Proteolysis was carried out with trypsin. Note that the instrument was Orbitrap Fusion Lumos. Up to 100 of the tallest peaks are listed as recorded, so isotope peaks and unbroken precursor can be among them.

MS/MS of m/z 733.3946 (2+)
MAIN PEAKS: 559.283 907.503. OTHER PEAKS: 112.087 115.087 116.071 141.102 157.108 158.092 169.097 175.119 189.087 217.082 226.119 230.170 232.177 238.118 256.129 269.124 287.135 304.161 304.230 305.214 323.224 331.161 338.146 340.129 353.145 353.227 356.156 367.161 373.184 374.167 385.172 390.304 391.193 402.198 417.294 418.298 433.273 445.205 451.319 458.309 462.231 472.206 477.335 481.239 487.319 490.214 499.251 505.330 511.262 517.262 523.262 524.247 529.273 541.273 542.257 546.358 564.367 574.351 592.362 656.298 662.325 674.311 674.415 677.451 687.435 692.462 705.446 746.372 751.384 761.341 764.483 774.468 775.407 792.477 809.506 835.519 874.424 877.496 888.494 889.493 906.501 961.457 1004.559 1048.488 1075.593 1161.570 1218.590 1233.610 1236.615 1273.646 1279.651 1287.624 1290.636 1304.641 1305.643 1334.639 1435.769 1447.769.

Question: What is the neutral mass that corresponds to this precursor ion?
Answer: The expression (m/z − 1.00728) × 2 evaluates to 1464.775 Da.

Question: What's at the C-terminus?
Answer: Arginine, written R.

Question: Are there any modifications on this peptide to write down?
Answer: Yes. Modification list: a TMTpro tag on the N-terminus.

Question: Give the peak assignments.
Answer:
175.119 → y1
304.161 → y2
391.193 → y3
462.231 → y4
559.283 → y5
674.311 → y6
761.341 → y7
874.424 → y8
961.457 → y9
1048.488 → y10
418.298 → b1
505.330 → b2
592.362 → b3
705.446 → b4
792.477 → b5
907.503 → b6
1004.559 → b7
1075.593 → b8
157.108 → y1-H2O
158.092 → y1-NH3
287.135 → y2-NH3
373.184 → y3-H2O
374.167 → y3-NH3
445.205 → y4-NH3
541.273 → y5-H2O
542.257 → y5-NH3
656.298 → y6-H2O
487.319 → b2-H2O
574.351 → b3-H2O
687.435 → b4-H2O
774.468 → b5-H2O
889.493 → b6-H2O
1273.646 → b10-H2O
390.304 → a1
477.335 → a2
564.367 → a3
677.451 → a4
764.483 → a5
141.102 → int. PA-CO
169.097 → int. PA
189.087 → int. SE-CO
217.082 → int. SE
238.118 → int. PAS-H2O
256.129 → int. PAS
385.172 → int. PASE
112.087 → imm R-NH3
305.214 → tag ion

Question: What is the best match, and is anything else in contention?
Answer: (tmtpro)-LSSLSDPASER - 0.99

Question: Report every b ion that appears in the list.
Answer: b1, b2, b3, b4, b5, b6, b7 and b8.

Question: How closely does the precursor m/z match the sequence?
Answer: Expected m/z 733.3945; deviation +0.1 ppm.

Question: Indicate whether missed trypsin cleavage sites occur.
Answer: There are none.

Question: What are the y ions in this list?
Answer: y1, y2, y3, y4, y5, y6, y7, y8, y9 and y10.